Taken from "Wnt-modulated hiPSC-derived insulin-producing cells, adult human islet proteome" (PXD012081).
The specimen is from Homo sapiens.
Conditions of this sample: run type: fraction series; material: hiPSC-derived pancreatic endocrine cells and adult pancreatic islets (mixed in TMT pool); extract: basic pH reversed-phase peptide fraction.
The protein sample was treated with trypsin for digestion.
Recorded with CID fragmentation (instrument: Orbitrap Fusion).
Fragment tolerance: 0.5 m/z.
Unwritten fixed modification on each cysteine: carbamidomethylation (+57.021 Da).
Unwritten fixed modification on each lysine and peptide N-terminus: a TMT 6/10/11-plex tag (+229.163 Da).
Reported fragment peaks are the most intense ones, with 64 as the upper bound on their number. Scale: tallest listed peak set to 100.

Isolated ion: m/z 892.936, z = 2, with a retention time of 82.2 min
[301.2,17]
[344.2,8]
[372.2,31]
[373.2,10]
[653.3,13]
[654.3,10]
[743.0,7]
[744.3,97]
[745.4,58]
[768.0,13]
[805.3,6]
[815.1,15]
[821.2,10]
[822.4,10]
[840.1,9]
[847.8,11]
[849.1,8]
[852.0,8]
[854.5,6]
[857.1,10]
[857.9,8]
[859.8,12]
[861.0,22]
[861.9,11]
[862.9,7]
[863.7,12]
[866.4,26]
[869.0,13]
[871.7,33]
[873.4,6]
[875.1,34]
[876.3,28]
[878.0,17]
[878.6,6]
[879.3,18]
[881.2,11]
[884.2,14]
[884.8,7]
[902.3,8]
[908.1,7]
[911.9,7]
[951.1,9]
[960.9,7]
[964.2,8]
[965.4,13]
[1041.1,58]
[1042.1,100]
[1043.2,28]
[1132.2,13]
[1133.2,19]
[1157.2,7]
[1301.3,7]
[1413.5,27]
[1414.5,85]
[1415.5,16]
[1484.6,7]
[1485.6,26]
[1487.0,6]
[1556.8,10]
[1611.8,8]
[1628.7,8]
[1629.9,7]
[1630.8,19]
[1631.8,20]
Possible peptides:
#1 AAPCDYGPAPAFYR (confidence 0.90)
Molecular formula: C79[13C]4H118N19[15N]O22S | Explained intensity: 33% | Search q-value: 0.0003 | Protein: Homeobox protein Hox-B6 (HOXB6, P17509) | Location: 69-82 | Precursor neutral mass: 1783.857 Da
What each peak is:
| m/z | ion |
|---|---|
| 653.3 | y5 |
| 821.2 | y7 |
| 1041.1 | y9 |
| 1413.5 | y12 |
| 1484.6 | y13 |
| 743.0 | y13++ |
| 301.2 | b1 |
| 372.2 | b2 |
| 744.3 | b5 |
| 964.2 | b7 |
| 344.2 | a2 |
| 879.3 | a6 |
| 884.2 | parent-H2O++ |
| 373.2 | b2 isotope |
| 745.4 | b5 isotope |